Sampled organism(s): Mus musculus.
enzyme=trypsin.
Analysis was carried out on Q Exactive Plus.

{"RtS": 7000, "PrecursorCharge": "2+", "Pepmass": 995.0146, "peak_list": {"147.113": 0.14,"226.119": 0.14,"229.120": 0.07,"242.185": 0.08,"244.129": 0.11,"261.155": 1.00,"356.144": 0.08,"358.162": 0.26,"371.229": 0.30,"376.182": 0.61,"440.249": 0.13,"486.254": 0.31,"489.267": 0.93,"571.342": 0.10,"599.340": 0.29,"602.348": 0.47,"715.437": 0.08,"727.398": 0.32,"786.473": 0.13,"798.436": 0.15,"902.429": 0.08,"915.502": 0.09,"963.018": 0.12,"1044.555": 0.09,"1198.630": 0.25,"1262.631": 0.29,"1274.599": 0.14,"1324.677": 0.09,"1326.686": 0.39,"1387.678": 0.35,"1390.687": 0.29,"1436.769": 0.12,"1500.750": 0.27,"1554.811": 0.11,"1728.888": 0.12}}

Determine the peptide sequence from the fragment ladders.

Given a precursor m/z of 995.0146 and a charge of 2+, the neutral mass equals 1988.015 Da.

y ladder, starting at 19.018 for water plus a proton, read from the C-terminus:
y1 147.113: +128.095 = K
y2 261.155: +114.042 = N
y3 376.182: +115.027 = D
y4 489.267: +113.085 = L/I
y5 602.348: +113.081 = L/I
y6 715.437: +113.089 = L/I
y7 786.473: +71.036 = A
y9 1044.555: +258.082 = tentatively E + E
y11 1262.631: +218.076 = tentatively A + M(+15.99), or M + S, order unknown
y 1390.687: +128.056 = tentatively Q, or A + G, order unknown
Beyond the last y ion, up to the whole peptide (MH+): 598.33 = a gap, left open

From the N-terminus, the b series, with one proton (1.007) as its origin:
b2 242.185: +241.178 = tentatively K + L/I, order unknown
b3 371.229: +129.044 = E
b4 486.254: +115.025 = D
b5 599.340: +113.086 = L/I
b 727.398: +128.058 = tentatively Q, or A + G, order unknown
b 798.436: +71.038 = A
b 1274.599: +476.163 = a gap, left open
b 1387.678: +113.079 = L/I
b 1500.750: +113.072 = L/I

Across the two ladders, b 798.436 to the complement of y 1044.555: 147.04 = M(+15.99)

The steps fix (241.178 Da)EDL(128.058 Da)AM[Oxidation](258.082 Da)ALLLDNK, where a mass stands for residues that they leave open. Each L may be isoleucine.

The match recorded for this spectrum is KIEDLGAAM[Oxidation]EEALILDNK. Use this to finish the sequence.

KI weighs 241.179, for the gap of 241.178.
GA weighs 128.059, for the gap of 128.058.
EE weighs 258.085, for the gap of 258.082.
Total: 1988.014 Da calculated, 1988.015 Da from the precursor.

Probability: 99%
Assignments: {"y1": 147.113, "DL internal": 229.120, "b2": 242.185, "y2-NH3": 244.129, "y2": 261.155, "IED internal": 358.162, "b3": 371.229, "y3": 376.182, "b4": 486.254, "y4": 489.267, "a5": 571.342, "b5": 599.340, "y5": 602.348, "y6": 715.437, "b7": 727.398, "y7": 786.473, "b8": 798.436, "precursor-CH4SO++": 963.018, "y9": 1044.555, "y11-CH4SO": 1198.630, "y11": 1262.631, "b12": 1274.599, "y13-CH4SO": 1326.686, "b13": 1387.678, "y13": 1390.687, "b14-CH4SO": 1436.769, "b14": 1500.750, "b16": 1728.888}